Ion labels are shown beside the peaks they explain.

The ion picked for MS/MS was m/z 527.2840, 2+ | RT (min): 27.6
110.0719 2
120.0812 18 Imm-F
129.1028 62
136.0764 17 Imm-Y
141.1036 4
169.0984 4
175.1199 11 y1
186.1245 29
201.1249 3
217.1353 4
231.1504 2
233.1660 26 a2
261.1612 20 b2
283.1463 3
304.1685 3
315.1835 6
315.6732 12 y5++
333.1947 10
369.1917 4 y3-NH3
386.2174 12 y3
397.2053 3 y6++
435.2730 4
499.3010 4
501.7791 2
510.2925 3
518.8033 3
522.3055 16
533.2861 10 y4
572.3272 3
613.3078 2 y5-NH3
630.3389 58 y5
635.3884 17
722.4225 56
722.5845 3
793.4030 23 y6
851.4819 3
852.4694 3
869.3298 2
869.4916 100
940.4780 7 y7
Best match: IFYPFPNR, 99%
Calculated monoisotopic mass: 1052.5444 Da; Mass error: +8.6 ppm; Intensity explained: 39%; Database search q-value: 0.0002; Source protein: Soluble lytic murein transglycosylase-like protein (DEACI_2021, A0A8S0XYK3); Residues: 39-46; Organism: Acididesulfobacillus acetoxydans; Stretches of unproven order: P6-N7
Apparently also in the isolation window: GKFSLSFLR, charge 2, m/z 527.81; its peaks: b2 186.1245, b3 333.1947, y3 435.2730, y4 522.3055, y5 635.3884, y6 722.4225, y7 869.4916

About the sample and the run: This sample is of Acididesulfobacillus acetoxydans origin. Digested with trypsin. Note that the data were acquired on Orbitrap Exploris 480 with HCD fragmentation.